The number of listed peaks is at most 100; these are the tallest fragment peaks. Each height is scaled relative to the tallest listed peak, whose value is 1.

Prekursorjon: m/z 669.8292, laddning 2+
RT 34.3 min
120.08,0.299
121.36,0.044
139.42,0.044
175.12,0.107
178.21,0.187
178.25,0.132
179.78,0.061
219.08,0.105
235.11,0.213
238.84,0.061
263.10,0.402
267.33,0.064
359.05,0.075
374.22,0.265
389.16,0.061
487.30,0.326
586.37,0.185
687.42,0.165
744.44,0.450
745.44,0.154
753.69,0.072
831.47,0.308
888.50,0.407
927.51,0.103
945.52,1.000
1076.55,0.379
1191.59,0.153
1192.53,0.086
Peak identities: 175.12 (y1); 374.22 (y4); 487.30 (y5); 586.37 (y6); 687.42 (y7); 744.44 (y8); 831.47 (y9); 888.50 (y10); 945.52 (y11); 1076.55 (y12); 1191.59 (y13); 263.10 (b2); 927.51 (y11-H2O); 235.11 (a2); 120.08 (imm. F)
First choice: FDMGGSGTVLGAAR (firm)
Chemical formula: C56H91N17O19S
Mass error: +3.0 ppm
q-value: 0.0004

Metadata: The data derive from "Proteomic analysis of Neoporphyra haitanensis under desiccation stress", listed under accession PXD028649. The sample is from Pyropia haitanensis. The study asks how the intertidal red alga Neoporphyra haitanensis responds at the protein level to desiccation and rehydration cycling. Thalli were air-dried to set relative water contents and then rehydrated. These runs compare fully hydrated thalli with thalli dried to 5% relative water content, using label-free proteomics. Recorded for this sample: material: thalli; treatment: hydrated (control). Protease for the digest: trypsin. Mass spectrometer Orbitrap Fusion Lumos, fragmentation HCD.